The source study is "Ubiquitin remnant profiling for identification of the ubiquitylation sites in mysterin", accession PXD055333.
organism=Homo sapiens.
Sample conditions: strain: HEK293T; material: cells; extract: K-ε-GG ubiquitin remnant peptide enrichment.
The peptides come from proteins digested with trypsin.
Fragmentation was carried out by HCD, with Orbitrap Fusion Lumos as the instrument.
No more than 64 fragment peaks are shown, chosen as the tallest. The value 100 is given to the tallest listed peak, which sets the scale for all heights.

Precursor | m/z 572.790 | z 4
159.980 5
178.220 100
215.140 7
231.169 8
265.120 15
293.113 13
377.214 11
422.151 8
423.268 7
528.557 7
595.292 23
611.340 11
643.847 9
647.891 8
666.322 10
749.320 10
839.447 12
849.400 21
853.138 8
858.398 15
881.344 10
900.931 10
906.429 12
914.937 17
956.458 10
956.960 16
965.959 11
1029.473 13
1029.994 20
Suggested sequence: TMDRFDDHK(+114.04)GPTISLTQIV (confidence 0.60); or something unlisted (confidence 0.40)
Observed mass: 2287.131 Da
Peak identities: y2 = 231.169; b12-H2O++ = 749.320; b14-H2O++ = 849.400; b14++ = 858.398; b7 = 881.344; b15-NH3++ = 906.429; b15++ = 914.937; b16-H2O++ = 956.458; b16-NH3++ = 956.960; b17++ = 1029.473